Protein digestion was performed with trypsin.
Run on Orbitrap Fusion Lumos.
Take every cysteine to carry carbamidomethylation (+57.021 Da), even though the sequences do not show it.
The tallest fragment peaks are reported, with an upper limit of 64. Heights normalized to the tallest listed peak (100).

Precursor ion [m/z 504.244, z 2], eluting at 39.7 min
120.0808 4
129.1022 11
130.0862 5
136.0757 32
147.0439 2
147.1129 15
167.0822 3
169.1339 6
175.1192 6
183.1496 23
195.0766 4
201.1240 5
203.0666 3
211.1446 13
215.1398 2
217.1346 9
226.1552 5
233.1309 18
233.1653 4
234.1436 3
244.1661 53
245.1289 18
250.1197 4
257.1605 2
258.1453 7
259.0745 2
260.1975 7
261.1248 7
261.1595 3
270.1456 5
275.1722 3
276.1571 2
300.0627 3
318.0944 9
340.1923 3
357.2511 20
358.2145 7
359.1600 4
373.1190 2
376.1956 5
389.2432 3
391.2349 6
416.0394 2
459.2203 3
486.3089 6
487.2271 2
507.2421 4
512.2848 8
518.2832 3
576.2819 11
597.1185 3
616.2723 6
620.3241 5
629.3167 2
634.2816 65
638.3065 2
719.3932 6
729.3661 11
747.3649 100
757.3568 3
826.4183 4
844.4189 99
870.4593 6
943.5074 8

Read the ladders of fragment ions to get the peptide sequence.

Given a precursor m/z of 504.244 and a charge of 2+, the neutral mass equals 1006.473 Da.

Start at 19.018 (water plus a proton) and follow the y series from the C-terminus:
y1 175.1192: +156.1014 = R
y3 376.1956: +201.0764 = a gap, perhaps N + S
y5 634.2816: +258.0860 = possibly E + E
y6 747.3649: +113.0833 = L/I
y7 844.4189: +97.0540 = P
Subtracting the last y ion from MH+: 163.06 = Y

Putting the steps together: YPL[gap 258.0860][gap 201.0764]R. This is not a full sequence. Leu and Ile weigh the same, so both are written L.

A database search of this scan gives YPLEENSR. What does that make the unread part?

EE accounts for the 258.0860 gap (calc. 258.085).
NS accounts for the 201.0764 gap (calc. 201.075).
Peptide mass: 1006.472 Da (calculated).

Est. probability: 98%
Assigned peaks:
175.1192: y1
376.1956: y3
634.2816: y5
747.3649: y6
844.4189: y7
261.1248: b2
487.2271: y4-H2O
616.2723: y5-H2O
233.1309: a2
183.1496: PL-CO internal
211.1446: PL internal
136.0757: immonium Y